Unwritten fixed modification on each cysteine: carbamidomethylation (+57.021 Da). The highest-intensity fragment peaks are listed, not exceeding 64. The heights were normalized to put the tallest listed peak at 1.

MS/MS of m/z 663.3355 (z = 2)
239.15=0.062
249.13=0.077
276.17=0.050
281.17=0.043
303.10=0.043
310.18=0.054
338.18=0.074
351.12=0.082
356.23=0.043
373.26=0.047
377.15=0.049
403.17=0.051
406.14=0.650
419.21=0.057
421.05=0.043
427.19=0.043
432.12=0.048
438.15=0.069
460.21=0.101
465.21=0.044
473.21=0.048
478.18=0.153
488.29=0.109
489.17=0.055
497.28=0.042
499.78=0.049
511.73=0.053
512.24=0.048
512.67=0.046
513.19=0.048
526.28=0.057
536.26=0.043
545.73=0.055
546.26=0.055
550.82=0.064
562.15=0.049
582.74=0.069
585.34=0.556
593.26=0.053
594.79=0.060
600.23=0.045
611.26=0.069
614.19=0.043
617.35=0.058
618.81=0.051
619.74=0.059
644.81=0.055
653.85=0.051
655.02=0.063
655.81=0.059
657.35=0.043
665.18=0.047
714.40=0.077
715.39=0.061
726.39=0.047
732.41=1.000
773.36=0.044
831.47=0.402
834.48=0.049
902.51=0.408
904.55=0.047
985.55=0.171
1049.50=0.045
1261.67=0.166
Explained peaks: {"373.26": "y3 +VVR", "585.34": "y5 +PD", "732.41": "y6 +F", "831.47": "y7 +V", "902.51": "y8 +A", "356.23": "y3-NH3", "985.55": "y9-CH4SO", "406.14": "b3-H2O", "249.13": "a2"}
Top candidate: EFM(+15.99)AVFPDVVR
Confidence: 99%
Modifications: oxidation on M3; Molecular formula: C61H92N14O17S; Calculated mass: 1324.6486 Da; Mass error: +5.9 ppm; Intensity explained: 51%; Precursor neutral mass: 1324.656 Da; Stretches of unproven order: E1-M3, P7-D8, V9-R11

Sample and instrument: Digestion protease: trypsin. The peptides were measured on timsTOF Pro.